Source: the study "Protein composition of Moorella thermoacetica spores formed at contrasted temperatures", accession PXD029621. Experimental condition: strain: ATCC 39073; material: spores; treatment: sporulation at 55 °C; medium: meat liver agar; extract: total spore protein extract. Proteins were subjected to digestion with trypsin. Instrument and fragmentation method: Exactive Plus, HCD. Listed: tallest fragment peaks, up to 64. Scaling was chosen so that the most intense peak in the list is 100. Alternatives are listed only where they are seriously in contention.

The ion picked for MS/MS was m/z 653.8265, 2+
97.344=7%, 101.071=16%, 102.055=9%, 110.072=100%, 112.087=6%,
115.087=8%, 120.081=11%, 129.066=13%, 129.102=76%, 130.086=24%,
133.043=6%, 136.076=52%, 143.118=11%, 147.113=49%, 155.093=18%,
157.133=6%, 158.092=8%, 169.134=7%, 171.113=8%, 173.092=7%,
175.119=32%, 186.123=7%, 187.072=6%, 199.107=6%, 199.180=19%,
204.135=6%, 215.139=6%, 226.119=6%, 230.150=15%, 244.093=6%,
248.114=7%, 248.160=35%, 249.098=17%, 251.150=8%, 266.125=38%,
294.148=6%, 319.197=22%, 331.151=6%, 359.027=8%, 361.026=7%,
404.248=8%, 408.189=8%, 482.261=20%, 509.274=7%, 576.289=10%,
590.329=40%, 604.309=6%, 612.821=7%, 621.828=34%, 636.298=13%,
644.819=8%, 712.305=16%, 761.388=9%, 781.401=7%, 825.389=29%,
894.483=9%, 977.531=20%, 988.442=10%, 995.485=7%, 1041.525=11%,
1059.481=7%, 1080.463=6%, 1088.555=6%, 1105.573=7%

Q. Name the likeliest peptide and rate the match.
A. HQM(ox)LEGIYATK
Match confidence: 99%

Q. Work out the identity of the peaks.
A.
147.113  y1
248.160  y2
319.197  y3
482.261  y4
781.401  y7
894.483  y8
1041.525  y9
266.125  b2
712.305  b6
825.389  b7
988.442  b8
1059.481  b9
129.102  y1-18
130.086  y1-17
230.150  y2-18
977.531  y9-64
576.289  y10-18^2+
248.114  b2-18
249.098  b2-17
761.388  b7-64
995.485  b9-64
621.828  precursor-64^2+
644.819  precursor-18^2+
143.118  internal-GI-28
171.113  internal-GI
173.092  internal-AT
187.072  internal-EG
101.071  immonium Q
102.055  immonium E
110.072  immonium H
136.076  immonium Y